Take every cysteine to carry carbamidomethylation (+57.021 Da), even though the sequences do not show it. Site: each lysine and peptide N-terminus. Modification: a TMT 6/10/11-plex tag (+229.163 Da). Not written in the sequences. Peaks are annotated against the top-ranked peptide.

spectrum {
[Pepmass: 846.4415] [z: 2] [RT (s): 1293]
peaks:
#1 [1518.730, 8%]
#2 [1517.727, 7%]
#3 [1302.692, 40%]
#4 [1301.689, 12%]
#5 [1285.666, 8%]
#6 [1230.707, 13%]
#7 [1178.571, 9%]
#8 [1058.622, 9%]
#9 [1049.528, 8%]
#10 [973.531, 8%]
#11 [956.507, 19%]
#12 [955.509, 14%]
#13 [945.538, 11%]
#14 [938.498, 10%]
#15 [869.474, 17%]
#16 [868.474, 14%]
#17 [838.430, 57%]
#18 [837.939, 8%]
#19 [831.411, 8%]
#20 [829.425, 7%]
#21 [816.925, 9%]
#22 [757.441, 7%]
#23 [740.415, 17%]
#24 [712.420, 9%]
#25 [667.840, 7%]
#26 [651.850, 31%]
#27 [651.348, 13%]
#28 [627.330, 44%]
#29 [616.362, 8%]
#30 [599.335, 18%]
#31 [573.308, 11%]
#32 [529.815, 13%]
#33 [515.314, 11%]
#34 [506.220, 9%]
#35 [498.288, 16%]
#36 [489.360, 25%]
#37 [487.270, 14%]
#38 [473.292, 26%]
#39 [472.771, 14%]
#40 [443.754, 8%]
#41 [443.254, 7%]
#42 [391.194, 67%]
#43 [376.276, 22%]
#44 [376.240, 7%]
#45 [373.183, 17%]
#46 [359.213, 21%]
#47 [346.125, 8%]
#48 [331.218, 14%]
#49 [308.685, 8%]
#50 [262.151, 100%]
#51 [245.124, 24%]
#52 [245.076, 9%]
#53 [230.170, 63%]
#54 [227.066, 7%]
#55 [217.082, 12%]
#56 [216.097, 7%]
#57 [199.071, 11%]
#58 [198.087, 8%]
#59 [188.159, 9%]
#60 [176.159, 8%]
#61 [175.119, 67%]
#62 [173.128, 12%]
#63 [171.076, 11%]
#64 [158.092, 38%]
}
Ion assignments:
| m/z | ion |
|---|---|
| 158.092 | y1-NH3 |
| 175.119 | y1 |
| 198.087 | internal QS-H2O |
| 199.071 | internal TD-H2O |
| 216.097 | internal QS |
| 217.082 | internal TD |
| 227.066 | internal DE-H2O |
| 230.170 | intact tag |
| 245.076 | internal DE |
| 245.124 | y2-NH3 |
| 262.151 | y2 |
| 331.218 | a1 |
| 346.125 | internal TDE |
| 359.213 | b1 |
| 373.183 | y3-H2O |
| 391.194 | y3 |
| 498.288 | b2-NH3 |
| 506.220 | y4 |
| 515.314 | b2 |
| 616.362 | a3 |
| 627.330 | b3-NH3 |
| 651.348 | b9++ |
| 740.415 | b4-NH3 |
| 757.441 | b4 |
| 868.474 | b5-NH3 |
| 955.509 | b6-NH3 |
| 1301.689 | b9 |
Best match: EREIQSITDESR
Reliability: very strong
Alternative assignments: none found
Chemical formula: C66[13C]4H119N20[15N]O27
Monoisotopic mass: 1690.8689 Da
Precursor mass error: -0.3 ppm
Backbone bonds with an ion: 7 of 11
From protein: Solute carrier family 12 member 5 (Slc12a5, Q63633)
Protein's organism: Rattus norvegicus

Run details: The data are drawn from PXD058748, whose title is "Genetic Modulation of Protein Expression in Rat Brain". The material is from Rattus norvegicus. Proteins were proteolysed with trypsin. MS2 spectra: HCD, acquired on Orbitrap Fusion.